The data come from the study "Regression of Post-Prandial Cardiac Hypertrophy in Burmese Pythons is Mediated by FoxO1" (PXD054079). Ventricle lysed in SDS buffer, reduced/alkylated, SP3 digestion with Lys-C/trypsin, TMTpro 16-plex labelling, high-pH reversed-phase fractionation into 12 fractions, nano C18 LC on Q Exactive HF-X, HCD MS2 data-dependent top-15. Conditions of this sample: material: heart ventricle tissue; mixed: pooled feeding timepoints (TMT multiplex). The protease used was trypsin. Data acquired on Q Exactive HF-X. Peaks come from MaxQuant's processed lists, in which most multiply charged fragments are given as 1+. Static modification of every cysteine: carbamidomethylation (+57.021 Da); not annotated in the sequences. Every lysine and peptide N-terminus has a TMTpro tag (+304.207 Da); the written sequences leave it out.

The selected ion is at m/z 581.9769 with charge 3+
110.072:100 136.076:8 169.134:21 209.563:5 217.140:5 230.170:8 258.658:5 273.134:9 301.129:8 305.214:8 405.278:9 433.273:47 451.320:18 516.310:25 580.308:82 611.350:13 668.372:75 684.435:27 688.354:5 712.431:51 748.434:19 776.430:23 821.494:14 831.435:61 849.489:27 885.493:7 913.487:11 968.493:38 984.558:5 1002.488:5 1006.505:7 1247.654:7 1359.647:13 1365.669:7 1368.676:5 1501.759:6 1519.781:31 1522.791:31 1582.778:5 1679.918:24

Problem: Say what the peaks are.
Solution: 451.320 y(1) +K; 611.350 y(2) +C; 668.372 y(3) +G; 831.435 y(4) +Y; 968.493 y(5) +H; 433.273 b(1) +Q; 580.308 b(2) +M(+15.99); 776.430 b(4) +PV; 913.487 b(5) +H; 1247.654 y(8)-CH4SO; 516.310 b(2)-CH4SO; 712.431 b(4)-CH4SO; 849.489 b(5)-CH4SO; 405.278 a(1); 748.434 a(4); 885.493 a(5); 273.134 int HY-CO; 301.129 int HY; 110.072 imm H; 136.076 imm Y; 305.214 intact tag

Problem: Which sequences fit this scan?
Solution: QM(+15.99)PVHYGCK (confidence 99%)

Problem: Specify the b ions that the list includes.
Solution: b1, b2, b4 and b5.